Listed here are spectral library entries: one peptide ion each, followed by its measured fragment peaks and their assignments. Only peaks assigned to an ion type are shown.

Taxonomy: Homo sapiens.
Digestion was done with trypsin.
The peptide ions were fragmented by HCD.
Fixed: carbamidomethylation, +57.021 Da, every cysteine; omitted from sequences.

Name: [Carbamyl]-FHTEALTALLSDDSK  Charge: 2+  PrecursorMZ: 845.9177
147.112,146 y1+
157.133,157 internal-AL-CO
185.128,214 internal-AL
234.144,451 y2+
239.114,180 internal-HT
268.165,799 internal-ALT-H2O
286.176,470 internal-ALT
328.140,671 b2+
349.172,207 y3+
429.187,308 b3+
464.198,196 y4+
540.218,184 b4-H2O+
551.229,598 y5+
558.228,248 b4+
629.266,464 b5+
664.312,438 y6+
741.875,454 y14-H2O++
750.879,451 y14++
777.400,318 y7+
825.397,288 b7-H2O+
836.910,300 precursor-H2O++
837.412,438 precursor-NH3++
848.433,380 y8+
896.426,274 b8-H2O+
914.439,105 b8+
949.483,620 y9+
1027.523,167 b9+
1062.568,460 y10+
1133.605,512 y11+
1244.626,116 y12-H2O+
1262.644,563 y12+
1345.673,183 y13-H2O+
1363.694,999 y13+
Conf.: 99%